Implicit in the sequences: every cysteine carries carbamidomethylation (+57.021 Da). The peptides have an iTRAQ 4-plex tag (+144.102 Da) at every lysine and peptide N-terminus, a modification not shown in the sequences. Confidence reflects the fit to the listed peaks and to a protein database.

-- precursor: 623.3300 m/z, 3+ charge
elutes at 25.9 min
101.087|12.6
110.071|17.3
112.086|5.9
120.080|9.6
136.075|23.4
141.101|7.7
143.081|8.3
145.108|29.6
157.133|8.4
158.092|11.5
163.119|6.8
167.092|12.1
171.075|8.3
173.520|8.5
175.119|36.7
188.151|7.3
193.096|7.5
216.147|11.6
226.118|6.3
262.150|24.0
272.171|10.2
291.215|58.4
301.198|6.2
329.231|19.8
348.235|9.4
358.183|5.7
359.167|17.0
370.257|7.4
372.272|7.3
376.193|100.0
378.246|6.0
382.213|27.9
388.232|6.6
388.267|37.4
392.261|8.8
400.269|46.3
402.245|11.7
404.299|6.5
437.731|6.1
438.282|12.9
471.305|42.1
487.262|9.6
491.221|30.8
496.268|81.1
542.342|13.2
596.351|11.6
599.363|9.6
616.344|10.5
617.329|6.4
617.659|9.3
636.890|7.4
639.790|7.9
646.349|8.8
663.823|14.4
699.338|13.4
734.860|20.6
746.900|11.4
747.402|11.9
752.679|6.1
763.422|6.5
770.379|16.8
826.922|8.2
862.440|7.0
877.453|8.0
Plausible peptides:
* ALAAAGYDVEKN[Deamidated]NSR	firm
Modifications: deamidation on N12
Calculated monoisotopic mass: 1866.9679 Da
Matched intensity: 70%
Bond coverage: 12 of 14
Annotated peaks:
immonium R-NH3: 112.086
immonium Y: 136.075
int AA: 143.081
intact tag: 145.108
y1-NH3: 158.092
y1: 175.119
a1: 188.151
b1: 216.147
y2: 262.150
b2: 329.231
y3-H2O: 358.183
y3-NH3: 359.167
a3: 372.272
y3: 376.193
y5²⁺: 382.213
int KN[Deamidated]: 388.232
b3: 400.269
int EK: 402.245
y6-H2O²⁺: 437.731
b4: 471.305
y7-H2O²⁺: 487.262
y4: 491.221
y7²⁺: 496.268
b5: 542.342
b6: 599.363
int DVEK: 616.344
precursor-H2O³⁺: 617.329
precursor-NH3³⁺: 617.659
y10²⁺: 663.823
y11²⁺: 699.338
y12²⁺: 734.860
b12²⁺: 746.900
b12²⁺ 13C: 747.402
y5: 763.422
y13²⁺: 770.379
y14²⁺: 826.922
b8: 877.453

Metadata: The sample was sourced from Homo sapiens. Proteins were proteolysed with trypsin. Acquisition details: instrument LTQ Orbitrap, fragmentation HCD.